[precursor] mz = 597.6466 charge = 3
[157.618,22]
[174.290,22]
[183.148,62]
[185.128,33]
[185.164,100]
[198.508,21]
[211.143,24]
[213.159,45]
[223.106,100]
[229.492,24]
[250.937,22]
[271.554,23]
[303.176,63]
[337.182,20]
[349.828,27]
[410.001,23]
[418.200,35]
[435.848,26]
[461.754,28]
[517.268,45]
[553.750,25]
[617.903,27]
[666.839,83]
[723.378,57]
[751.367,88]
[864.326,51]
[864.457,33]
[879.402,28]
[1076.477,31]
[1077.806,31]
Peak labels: 303.176 -> y2 +QR, 418.200 -> y3 +D, 517.268 -> y4 +V, 751.367 -> y6 +SF, 864.457 -> y7 +L, 185.128 -> b2 +IA
Putative peptide: IAAVLDDGTALSFVDQR (highly likely)
Matched intensity: 24%
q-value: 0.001
Protein match: Formamidopyrimidine-DNA glycosylase (fpg, A0QV21)
Measured neutral mass: 1789.918 Da
Residues whose order the peaks leave open: I1-A2, A3-A10, S12-F13, Q16-R17

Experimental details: organism=Mycolicibacterium smegmatis. Recorded for this sample: material: cells; genotype: CarD-FLAG; treatment: anhydrotetracycline induction; dose: 1 ng/mL anhydrotetracycline; time: stationary phase (24 h); medium: Middlebrook 7H9 with 0.2% glycerol and 0.05% Tween 80; extract: anti-FLAG immunoprecipitation eluate. Protease for the digest: trypsin. MS/MS on Orbitrap Fusion Lumos, fragmentation by HCD.